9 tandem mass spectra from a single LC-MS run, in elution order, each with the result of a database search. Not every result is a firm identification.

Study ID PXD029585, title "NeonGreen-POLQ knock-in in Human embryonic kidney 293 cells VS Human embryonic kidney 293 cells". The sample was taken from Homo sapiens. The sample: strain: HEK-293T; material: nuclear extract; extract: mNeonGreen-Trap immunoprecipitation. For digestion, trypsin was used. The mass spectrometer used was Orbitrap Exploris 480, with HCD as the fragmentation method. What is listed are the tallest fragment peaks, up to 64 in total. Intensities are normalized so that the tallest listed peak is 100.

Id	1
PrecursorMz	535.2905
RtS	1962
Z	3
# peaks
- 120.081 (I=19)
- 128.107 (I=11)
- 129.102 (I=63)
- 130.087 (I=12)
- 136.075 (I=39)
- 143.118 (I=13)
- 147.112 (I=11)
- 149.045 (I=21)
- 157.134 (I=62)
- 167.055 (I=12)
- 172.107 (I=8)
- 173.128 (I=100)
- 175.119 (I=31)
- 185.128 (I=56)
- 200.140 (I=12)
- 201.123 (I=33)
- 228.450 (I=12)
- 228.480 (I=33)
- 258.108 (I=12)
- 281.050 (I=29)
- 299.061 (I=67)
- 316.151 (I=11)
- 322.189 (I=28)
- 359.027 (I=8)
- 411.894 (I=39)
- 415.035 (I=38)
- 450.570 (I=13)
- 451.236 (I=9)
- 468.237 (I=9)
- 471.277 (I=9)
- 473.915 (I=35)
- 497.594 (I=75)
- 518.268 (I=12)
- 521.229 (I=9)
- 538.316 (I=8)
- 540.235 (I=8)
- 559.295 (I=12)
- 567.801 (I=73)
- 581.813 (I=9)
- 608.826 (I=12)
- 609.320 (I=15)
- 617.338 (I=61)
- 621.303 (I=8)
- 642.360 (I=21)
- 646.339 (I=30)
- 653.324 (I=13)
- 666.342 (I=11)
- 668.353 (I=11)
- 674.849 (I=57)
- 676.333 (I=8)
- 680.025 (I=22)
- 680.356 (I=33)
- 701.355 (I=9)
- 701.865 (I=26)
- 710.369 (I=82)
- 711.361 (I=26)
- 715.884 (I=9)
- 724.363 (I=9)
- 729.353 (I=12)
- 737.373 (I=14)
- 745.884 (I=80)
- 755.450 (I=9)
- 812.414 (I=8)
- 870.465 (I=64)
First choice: LAADVGK(+14.02)AGAEREFR
Conf.: 55%
Also possible: LAADVGKAGAER(+14.02)EFR 15%; LAADVGKAGAE(+14.02)REFR 5%; LAADVGKAGAERE(+14.02)FR 5%; something unlisted 20%
Localization is not certain.
Neutral mass: 1602.850 Da
Fragment ions under the best match:
175.119	y1
322.189	y2
468.237	y8^2
567.801	y10^2
617.338	y11^2
674.849	y12^2
710.369	y13^2
473.915	y13^3
745.884	y14^2
497.594	y14^3
185.128	b2
559.295	y10-17^2
608.826	y11-17^2
666.342	y12-17^2
737.373	y14-17^2
157.134	a2
258.108	int. AAD
120.081	imm(F)

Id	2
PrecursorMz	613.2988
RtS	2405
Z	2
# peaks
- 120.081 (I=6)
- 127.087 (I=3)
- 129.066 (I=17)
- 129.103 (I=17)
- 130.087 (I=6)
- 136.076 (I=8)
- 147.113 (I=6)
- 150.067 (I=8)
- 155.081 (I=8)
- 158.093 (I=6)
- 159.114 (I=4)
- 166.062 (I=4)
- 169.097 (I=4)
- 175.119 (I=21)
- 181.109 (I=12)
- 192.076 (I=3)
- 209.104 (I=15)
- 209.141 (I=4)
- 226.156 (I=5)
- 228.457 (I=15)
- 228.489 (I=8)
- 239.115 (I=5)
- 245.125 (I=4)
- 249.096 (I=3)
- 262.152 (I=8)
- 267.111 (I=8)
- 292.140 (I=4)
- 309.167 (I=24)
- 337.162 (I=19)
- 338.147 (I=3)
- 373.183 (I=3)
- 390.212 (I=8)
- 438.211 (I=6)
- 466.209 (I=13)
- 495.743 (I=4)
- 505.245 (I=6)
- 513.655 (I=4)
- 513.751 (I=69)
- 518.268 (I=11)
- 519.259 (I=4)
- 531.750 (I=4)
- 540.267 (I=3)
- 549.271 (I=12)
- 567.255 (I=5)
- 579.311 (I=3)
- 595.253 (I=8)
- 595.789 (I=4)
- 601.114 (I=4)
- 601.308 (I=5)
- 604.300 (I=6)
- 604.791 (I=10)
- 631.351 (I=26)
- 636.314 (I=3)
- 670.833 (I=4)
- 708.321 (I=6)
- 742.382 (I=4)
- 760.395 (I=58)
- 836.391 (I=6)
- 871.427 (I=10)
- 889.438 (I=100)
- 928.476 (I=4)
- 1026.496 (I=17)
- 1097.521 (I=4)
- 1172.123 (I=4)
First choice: GAAHEELQQSR
Conf.: 99%
Error: -1.4 ppm | Share of listed intensity explained: 74% | Bonds covered: 9 of 10 | Neutral mass: 1224.583 Da | Peptide ends: one end was not made by the enzyme
Fragment ions:
175.119	y1
262.152	y2
390.212	y3
518.268	y4
631.351	y5
760.395	y6
889.438	y7
1026.496	y8
513.751	y8^2
549.271	y9^2
129.066	b2
337.162	b4
466.209	b5
595.253	b6
836.391	b8
158.093	y1-17
245.125	y2-17
373.183	y3-17
742.382	y6-18
871.427	y7-18
540.267	y9-18^2
309.167	a4
438.211	a5
567.255	a6
604.300	prec-18^2
604.791	prec-17^2
181.109	int. AH-28
209.104	int. AH
239.115	int. HE-28
267.111	int. HE
338.147	int. AHE

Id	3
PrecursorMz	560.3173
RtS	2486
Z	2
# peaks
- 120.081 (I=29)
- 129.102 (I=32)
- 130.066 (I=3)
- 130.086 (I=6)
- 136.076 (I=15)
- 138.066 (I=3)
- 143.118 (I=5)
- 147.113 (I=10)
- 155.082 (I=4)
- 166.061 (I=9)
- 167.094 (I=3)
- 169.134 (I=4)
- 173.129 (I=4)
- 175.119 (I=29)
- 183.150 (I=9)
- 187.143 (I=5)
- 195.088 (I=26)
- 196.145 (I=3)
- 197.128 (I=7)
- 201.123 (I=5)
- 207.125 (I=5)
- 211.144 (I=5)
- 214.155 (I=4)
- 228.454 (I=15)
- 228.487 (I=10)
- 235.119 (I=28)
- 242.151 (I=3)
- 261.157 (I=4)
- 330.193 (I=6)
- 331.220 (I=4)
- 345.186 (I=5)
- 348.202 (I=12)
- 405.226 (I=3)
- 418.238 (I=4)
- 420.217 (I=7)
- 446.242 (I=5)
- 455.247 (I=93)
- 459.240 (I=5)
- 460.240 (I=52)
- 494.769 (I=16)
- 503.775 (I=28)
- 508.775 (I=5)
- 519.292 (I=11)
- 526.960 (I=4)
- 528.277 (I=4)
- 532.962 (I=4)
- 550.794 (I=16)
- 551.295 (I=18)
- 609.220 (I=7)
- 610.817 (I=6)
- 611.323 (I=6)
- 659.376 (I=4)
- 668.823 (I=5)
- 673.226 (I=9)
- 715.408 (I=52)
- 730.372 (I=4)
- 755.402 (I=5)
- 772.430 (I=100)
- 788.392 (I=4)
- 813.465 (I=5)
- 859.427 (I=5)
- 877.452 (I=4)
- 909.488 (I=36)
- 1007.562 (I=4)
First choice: IPHGPVVGSTR
Conf.: 99%
Error: +0.4 ppm | Share of listed intensity explained: 59% | Bonds covered: 7 of 10 | Neutral mass: 1118.620 Da | Peptide ends: one end was not made by the enzyme
Fragment ions:
175.119	y1
420.217	y4
519.292	y5
715.408	y7
772.430	y8
909.488	y9
455.247	y9^2
503.775	y10^2
211.144	b2
348.202	b3
405.226	b4
345.186	y3-18
755.402	y8-17
446.242	y9-18^2
494.769	y10-18^2
330.193	b3-18
183.150	a2
155.082	int. GP
167.094	int. HG-28
169.134	int. PV-28
195.088	int. HG
197.128	int. PV
207.125	int. PH-28
235.119	int. PH

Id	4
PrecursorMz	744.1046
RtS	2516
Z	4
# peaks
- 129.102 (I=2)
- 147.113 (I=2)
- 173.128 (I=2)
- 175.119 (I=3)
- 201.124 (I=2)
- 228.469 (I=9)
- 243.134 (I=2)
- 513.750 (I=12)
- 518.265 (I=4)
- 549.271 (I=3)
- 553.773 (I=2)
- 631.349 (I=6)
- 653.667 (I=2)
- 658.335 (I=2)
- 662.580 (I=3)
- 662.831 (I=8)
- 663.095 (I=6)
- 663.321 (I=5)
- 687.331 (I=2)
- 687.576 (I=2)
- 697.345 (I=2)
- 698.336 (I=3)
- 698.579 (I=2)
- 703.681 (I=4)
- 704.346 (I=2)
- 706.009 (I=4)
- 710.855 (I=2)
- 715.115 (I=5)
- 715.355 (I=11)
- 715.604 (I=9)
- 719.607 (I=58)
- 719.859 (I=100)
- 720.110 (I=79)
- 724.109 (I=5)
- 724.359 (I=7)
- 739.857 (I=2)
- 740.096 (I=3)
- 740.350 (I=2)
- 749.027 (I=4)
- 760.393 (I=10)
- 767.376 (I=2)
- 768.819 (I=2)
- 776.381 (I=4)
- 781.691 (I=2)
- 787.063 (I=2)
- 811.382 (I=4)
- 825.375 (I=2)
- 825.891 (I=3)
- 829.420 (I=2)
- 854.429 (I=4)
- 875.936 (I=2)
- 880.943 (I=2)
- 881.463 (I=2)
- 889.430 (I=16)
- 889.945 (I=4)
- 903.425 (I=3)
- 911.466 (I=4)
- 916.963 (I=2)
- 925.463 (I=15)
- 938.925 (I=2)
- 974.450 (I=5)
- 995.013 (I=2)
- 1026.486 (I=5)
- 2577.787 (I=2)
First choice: LDNARQS(+79.97)AERNSNLVGAAHEELQQSR
Conf.: 40%
Also possible: LDNARQSAERNS(+79.97)NLVGAAHEELQQSR 35%; something unlisted 25%
Localization is not certain.
Neutral mass: 2972.389 Da
Fragment ions under the best match:
175.119	y1
518.265	y4
631.349	y5
760.393	y6
889.430	y7
1026.486	y8
513.750	y8^2
549.271	y9^2
662.831	y12^2
703.681	y19^3
768.819	b13^2
825.375	b14^2
903.425	b16^2
938.925	b17^2
974.450	b18^2
781.691	b21^3
710.855	y13-17^2
767.376	b7-98
776.381	b14-98^2
854.429	b16-98^2
889.945	b17-98^2
925.463	b18-98^2
201.124	a2
719.607	prec-98^4
739.857	prec-17^4
719.859	prec-98^4+i
720.110	prec-98^4+2i

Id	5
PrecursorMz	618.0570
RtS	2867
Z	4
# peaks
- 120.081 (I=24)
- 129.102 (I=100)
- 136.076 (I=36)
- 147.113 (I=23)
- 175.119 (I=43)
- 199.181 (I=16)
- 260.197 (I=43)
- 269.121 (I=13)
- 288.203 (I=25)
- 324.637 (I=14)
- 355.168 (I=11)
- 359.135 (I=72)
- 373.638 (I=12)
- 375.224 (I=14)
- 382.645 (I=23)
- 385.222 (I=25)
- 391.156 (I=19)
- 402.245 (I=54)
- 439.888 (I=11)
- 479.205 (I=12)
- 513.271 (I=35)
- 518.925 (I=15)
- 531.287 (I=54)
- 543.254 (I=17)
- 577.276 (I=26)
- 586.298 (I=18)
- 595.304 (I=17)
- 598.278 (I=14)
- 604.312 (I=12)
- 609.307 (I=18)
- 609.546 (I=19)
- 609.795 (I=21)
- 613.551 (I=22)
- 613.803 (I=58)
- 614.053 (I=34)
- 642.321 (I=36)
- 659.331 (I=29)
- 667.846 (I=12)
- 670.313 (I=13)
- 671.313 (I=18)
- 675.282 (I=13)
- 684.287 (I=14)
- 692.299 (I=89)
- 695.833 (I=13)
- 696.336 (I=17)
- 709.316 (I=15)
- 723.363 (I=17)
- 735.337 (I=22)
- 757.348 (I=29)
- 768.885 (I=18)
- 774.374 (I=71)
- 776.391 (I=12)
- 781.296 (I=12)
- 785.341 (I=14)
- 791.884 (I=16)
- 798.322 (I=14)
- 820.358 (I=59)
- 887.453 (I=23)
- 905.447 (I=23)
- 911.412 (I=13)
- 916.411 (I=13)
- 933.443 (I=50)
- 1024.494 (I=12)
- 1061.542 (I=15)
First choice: no peptide assigned
Neutral mass: 2468.199 Da

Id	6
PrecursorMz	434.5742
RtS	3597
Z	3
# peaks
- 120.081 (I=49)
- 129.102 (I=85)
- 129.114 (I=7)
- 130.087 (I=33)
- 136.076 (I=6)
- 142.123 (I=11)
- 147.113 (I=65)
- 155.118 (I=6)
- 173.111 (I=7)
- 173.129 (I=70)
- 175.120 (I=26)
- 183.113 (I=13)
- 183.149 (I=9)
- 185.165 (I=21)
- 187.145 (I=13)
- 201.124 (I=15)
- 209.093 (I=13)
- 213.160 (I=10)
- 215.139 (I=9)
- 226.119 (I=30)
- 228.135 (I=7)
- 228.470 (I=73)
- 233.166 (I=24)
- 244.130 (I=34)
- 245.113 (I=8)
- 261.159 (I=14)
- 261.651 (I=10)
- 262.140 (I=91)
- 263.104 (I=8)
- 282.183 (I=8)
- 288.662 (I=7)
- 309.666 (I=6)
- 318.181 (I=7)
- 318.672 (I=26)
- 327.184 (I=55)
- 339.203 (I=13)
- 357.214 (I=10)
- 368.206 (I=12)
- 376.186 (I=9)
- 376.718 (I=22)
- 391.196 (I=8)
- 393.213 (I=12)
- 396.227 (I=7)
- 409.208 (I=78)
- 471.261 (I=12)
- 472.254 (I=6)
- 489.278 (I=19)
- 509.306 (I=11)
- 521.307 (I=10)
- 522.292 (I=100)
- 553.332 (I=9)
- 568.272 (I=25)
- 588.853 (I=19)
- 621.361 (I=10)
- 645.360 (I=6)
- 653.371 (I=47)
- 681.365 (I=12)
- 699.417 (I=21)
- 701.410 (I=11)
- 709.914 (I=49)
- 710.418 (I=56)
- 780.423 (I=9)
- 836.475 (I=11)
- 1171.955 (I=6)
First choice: DKLNN(-17.03)LVLFDK
Conf.: 70%
Also possible: DKLN(-17.03)NLVLFDK 5%; something unlisted 25%
Localization is not certain.
Neutral mass: 1300.701 Da
Fragment ions under the best match:
147.113	y1
262.140	y2
409.208	y3
522.292	y4
261.651	y4^2
621.361	y5
244.130	b2
357.214	b3
471.261	b4
568.272	b5
780.423	b7
129.102	y1-18
130.087	y1-17
245.113	y2-17
391.196	y3-18
226.119	b2-18
339.203	b3-18
376.186	int. LFD
120.081	imm(F)

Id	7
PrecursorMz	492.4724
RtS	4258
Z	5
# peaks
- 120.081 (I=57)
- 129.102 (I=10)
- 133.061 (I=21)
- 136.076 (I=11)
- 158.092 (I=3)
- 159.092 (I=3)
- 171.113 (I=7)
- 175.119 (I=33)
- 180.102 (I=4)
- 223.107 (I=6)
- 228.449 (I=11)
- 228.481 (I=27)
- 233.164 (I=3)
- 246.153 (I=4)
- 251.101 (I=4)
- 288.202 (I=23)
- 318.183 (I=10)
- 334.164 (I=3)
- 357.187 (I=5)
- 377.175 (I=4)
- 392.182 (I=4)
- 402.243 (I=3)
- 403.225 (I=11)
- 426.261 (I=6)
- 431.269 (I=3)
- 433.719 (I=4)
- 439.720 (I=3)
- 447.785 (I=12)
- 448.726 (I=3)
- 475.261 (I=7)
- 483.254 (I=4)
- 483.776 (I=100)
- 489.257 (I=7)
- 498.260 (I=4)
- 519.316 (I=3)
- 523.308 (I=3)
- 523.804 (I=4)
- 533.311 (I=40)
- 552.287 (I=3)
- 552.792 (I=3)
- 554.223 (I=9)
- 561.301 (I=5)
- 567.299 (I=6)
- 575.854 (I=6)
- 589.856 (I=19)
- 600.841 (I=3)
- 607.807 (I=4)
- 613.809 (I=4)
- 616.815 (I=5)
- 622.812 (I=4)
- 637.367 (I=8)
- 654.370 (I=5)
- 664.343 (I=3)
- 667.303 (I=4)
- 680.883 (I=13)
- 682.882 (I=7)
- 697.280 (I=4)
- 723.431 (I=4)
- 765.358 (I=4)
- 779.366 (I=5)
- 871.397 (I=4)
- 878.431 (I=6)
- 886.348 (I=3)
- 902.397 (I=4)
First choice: RLLSRPQDVLEGVVLSPSLEAR with an aluminium ion in place of three protons (+23.958 Da) (unlocalised)
Conf.: 90%
Neutral mass: 2457.326 Da
Fragment ions:
175.119	y1
246.153	y2
392.182	y7^2
448.726	y8^2
498.260	y9^2
426.261	b7^2
483.776	b8^2
533.311	b9^2
589.856	b10^2
654.370	b11^2
682.882	b12^2
158.092	y1-17
765.358	y7-18
878.431	y8-18
439.720	y8-18^2
489.257	y9-18^2
567.299	y11-18^2
475.261	b8-17^2

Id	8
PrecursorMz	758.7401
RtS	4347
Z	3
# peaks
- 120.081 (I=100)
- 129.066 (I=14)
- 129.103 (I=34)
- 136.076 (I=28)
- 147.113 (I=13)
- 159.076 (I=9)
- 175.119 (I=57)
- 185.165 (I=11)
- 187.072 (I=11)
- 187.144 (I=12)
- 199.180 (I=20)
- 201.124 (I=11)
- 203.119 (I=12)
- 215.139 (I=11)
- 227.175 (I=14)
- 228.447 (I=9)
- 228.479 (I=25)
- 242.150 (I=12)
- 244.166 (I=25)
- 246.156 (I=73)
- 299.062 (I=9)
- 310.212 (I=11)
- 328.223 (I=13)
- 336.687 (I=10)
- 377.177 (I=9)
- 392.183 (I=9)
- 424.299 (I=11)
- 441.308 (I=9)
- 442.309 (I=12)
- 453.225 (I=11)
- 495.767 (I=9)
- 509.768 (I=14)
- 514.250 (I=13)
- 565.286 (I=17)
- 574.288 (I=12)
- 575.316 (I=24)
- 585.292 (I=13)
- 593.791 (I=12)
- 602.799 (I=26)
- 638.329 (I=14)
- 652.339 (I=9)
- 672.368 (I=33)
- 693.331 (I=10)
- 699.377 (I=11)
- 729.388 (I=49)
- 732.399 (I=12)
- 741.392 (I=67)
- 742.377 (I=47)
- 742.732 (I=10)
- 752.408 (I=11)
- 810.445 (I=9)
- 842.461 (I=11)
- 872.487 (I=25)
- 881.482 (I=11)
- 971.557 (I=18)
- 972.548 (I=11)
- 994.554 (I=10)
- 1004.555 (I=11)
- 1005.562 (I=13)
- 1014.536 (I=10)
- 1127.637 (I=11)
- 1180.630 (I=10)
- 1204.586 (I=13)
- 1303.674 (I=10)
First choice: LLSRPQDALEGVVLSPSLEAR with an aluminium ion in place of three protons (+23.958 Da); the site is not settled
Conf.: 90%
Neutral mass: 2273.198 Da
Fragment ions:
175.119	y1
246.156	y2
575.316	y5
672.368	y6
336.687	y6^2
872.487	y8
971.557	y9
1127.637	y11
227.175	b2
453.225	b8^2
509.768	b9^2
574.288	b10^2
1204.586	b11
602.799	b11^2
652.339	b12^2
741.392	y7-18
742.377	y7-17
565.286	b10-18^2
593.791	b11-18^2
199.180	a2
159.076	int. EG-28
187.072	int. EG
201.124	int. LS

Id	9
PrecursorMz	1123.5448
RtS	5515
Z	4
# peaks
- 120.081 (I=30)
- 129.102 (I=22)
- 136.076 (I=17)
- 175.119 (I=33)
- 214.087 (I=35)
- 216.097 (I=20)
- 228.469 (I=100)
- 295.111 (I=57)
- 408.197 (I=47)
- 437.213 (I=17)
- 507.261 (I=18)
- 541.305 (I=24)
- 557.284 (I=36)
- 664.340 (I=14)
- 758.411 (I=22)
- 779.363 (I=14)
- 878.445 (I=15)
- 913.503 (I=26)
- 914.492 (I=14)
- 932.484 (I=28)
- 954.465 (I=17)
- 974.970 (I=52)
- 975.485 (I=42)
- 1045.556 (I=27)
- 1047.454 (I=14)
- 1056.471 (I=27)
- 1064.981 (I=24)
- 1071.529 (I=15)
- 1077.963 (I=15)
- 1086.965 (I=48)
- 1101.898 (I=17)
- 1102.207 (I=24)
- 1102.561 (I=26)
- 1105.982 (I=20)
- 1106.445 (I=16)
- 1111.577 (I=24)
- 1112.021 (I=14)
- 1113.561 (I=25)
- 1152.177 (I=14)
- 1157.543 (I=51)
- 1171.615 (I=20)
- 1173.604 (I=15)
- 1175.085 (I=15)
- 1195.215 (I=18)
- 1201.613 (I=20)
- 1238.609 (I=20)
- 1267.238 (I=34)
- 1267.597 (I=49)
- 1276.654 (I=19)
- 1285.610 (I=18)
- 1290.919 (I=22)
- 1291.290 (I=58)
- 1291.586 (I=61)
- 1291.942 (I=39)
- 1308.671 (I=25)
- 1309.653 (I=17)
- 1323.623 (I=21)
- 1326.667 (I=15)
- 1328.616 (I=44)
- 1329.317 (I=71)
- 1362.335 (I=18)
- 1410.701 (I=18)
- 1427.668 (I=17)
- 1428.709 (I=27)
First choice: FM(+15.99)LVLASNQPEQFDWAINDRINEMVHFDLPGQEERER at M+1
Conf.: 80%
Also possible: something unlisted 20%
Neutral mass: 4490.150 Da (M+1 peak)
Fragment ions:
175.119	y1
1113.561	y9
557.284	y9^2
1427.668	y23^2
1157.543	y28^3
1267.238	y31^3
1290.919	y32^3
1328.616	y33^3
295.111	b2
408.197	b3
507.261	b4
120.081	imm(F)